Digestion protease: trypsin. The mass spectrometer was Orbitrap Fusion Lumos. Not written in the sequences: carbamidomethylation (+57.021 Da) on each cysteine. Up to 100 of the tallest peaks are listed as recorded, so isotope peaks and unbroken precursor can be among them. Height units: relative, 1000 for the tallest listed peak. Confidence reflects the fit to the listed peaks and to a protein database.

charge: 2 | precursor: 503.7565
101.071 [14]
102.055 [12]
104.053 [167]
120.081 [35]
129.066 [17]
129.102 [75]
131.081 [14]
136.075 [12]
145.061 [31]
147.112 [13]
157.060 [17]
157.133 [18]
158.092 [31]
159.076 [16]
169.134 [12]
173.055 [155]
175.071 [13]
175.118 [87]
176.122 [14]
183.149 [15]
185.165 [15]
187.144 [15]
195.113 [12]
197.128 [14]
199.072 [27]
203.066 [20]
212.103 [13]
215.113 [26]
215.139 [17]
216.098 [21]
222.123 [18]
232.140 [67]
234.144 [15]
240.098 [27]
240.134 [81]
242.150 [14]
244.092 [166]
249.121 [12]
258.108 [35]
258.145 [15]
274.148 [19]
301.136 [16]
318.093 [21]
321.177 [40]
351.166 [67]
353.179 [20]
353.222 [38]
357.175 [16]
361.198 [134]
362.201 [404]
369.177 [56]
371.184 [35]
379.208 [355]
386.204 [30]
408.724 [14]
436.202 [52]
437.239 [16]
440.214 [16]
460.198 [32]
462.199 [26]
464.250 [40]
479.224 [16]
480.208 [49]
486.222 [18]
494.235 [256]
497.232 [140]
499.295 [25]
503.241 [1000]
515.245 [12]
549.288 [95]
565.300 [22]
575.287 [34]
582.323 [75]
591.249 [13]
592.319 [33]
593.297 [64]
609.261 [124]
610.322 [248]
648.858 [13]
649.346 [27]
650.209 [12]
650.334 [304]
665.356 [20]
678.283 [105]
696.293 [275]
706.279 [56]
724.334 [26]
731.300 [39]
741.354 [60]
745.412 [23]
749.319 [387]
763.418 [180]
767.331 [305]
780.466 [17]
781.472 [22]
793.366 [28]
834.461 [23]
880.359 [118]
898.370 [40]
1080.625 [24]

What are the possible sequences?
DGALTLDSSK, probability 0.99

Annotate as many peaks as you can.
147.112 [y1+], 234.144 [y2+], 321.177 [y3+], 436.202 [y4+], 549.288 [y5+], 650.334 [y6+], 763.418 [y7+], 834.461 [y8+], 173.055 [b2+], 244.092 [b3+], 357.175 [b4+], 129.102 [y1-H2O+], 745.412 [y7-H2O+], 408.724 [y8-H2O++], 437.239 [y9-H2O++], 440.214 [b5-H2O+], 145.061 [a2+], 216.098 [a3+]

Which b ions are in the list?
b2, b3 and b4.

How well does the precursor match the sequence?
Theoretical m/z 503.7562; mass error +0.6 ppm.